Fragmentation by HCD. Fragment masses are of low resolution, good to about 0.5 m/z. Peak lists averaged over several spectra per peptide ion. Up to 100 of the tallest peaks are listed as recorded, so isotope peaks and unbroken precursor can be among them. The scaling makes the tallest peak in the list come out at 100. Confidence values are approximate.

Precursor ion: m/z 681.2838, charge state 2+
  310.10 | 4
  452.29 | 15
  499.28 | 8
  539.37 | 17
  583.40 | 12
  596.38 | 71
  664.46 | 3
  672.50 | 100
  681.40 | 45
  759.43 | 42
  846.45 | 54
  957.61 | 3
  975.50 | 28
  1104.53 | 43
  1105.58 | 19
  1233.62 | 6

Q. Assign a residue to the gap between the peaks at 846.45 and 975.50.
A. The difference is 129.05, which corresponds to glutamate (E), residue mass 129.04.

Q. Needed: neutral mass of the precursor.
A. Mass (neutral) 1360.553 Da, computed as (m/z − 1.00728) × 2.

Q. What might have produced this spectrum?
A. QEEESYGSGYGR
Reliability: 99%
Runners-up: none in contention

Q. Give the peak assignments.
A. 452.29 (y4); 499.28 (b4-NH3); 539.37 (y5); 596.38 (y6); 672.50 (precursor-H2O 2+); 759.43 (y7); 846.45 (y8); 957.61 (y9-H2O); 975.50 (y9); 1104.53 (y10); 1105.58 (y10 iso1); 1233.62 (y11)

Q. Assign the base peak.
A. The signal at m/z 672.50 is annotated precursor-H2O 2+: the whole peptide after loss of water.

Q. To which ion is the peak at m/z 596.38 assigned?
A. m/z 596.38 is y6: the last 6 residues (GSGYGR), charge 1+.